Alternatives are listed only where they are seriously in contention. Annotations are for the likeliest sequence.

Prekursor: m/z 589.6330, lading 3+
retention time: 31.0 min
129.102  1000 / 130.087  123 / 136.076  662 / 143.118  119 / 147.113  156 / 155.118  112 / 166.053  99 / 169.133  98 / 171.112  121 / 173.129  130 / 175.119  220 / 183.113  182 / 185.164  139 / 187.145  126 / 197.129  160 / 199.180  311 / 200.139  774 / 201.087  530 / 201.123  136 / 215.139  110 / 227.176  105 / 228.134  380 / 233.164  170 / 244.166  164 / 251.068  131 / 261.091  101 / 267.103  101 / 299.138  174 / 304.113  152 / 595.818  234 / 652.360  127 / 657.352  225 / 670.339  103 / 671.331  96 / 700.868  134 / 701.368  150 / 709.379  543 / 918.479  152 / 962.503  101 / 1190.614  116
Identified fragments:
ion	m/z
a2	200.139
y2-H2O	201.087
b2	228.134
b14-NH3^2	700.868
b14-NH3^2 isotope	701.368
b14^2	709.379
b9	962.503
Best match: NLNQGGHKIGLGLDMEA, 0.60
Measured neutral mass: 1765.877 Da

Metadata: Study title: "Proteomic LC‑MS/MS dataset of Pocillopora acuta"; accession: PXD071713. The sample was prepared from Pocillopora acuta. Sample details: material: whole larvae (pool of 10); time: planula larva. Enzyme used for proteolysis: trypsin. Peptides were fragmented with HCD and the spectra were recorded on Q Exactive HF.